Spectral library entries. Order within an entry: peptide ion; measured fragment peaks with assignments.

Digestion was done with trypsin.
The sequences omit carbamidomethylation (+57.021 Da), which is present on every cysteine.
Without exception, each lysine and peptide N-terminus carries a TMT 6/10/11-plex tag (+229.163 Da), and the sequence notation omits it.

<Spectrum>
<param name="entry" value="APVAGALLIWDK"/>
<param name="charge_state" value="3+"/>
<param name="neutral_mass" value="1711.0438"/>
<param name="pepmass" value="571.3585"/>
<x>110.071 120.081 133.086 136.075 141.102 159.091 170.060 171.112 175.119 181.096 199.180 200.139 230.170 231.112 248.180 272.171 273.211 284.685 301.207 313.196 348.714 376.275 463.307 491.301 497.328 515.301 523.344 568.362 614.371 625.385 668.427 670.410 677.380 677.438 696.422 743.405 790.465 809.504 922.585 923.587</x>
<rel>69 62 13 15 7 13 6 6 17 7 6 6 71 9 64 7 7 6 18 12 9 100 19 27 7 9 9 6 14 38 9 6 38 6 64 16 11 33 6 7</rel>
<annotation>"" "" "" "" "" "imm(W)" "" "internal VA" "" "" "" "" "whole tag" "" "" "" "a1" "" "b1" "" "" "y1" "" "y2" "b3" "" "" "b4" "" "b5" "a6" "" "y3" "" "b6" "" "y4" "b7" "b8" "b8 M+1"</annotation>
</Spectrum>
Certainty: 0.90

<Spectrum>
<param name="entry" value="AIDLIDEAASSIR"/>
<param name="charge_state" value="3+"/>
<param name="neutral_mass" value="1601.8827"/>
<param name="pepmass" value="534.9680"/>
<x>110.071 120.081 158.092 175.118 217.081 229.117 230.169 245.076 248.180 271.176 288.202 301.206 306.814 316.113 334.809 338.206 367.228 375.234 400.274 406.735 414.290 421.249 435.246 441.219 456.767 462.265 470.765 499.342 521.288 529.316 533.302 604.339 614.405 642.400 650.356 670.450 733.381 755.482 848.407 870.510</x>
<rel>18 14 5 21 7 6 19 16 25 5 4 8 4 4 6 29 6 6 5 6 7 7 32 5 30 17 17 6 11 100 26 25 4 64 5 4 12 8 19 15</rel>
<annotation>"" "" "y1-NH3" "y1" "internal DE-CO" "internal ID" "whole tag" "internal DE" "" "y2-NH3" "y2" "b1" "" "internal DEA" "" "" "" "y3" "" "" "b2" "" "" "" "" "y4" "" "" "" "b3" "y5" "y6" "a4" "b4" "" "" "y7" "b5" "y8" "b6"</annotation>
</Spectrum>
Certainty: 0.99

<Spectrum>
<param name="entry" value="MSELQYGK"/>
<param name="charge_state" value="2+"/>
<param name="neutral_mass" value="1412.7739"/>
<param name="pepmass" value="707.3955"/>
<x>110.071 175.119 175.156 178.053 186.153 188.159 215.081 217.082 230.170 248.180 333.215 361.210 376.275 420.247 433.296 439.238 448.242 549.289 577.284 596.359 662.369 690.368 698.387 698.884 724.419 790.432 818.426 837.501 953.492 966.542 981.487 1038.506 1053.577 1056.519 1184.611 1239.633 1240.619 1255.647 1256.655 1259.662</x>
<rel>7 3 10 4 3 11 9 3 100 10 17 24 21 5 39 4 13 16 46 35 8 26 5 6 16 8 39 13 4 4 8 3 12 3 6 7 3 5 42 16</rel>
<annotation>"" "" "" "" "" "" "" "internal SE" "whole tag" "" "a1" "b1" "y1" "a2" "y2" "" "b2" "a3" "b3" "y3" "a4" "b4" "precursor-H2O(2+)" "precursor-NH3(2+)" "y4" "a5" "b5" "y5" "a6" "y6" "b6" "b7" "y7" "" "" "" "" "" "" ""</annotation>
</Spectrum>
Certainty: 0.99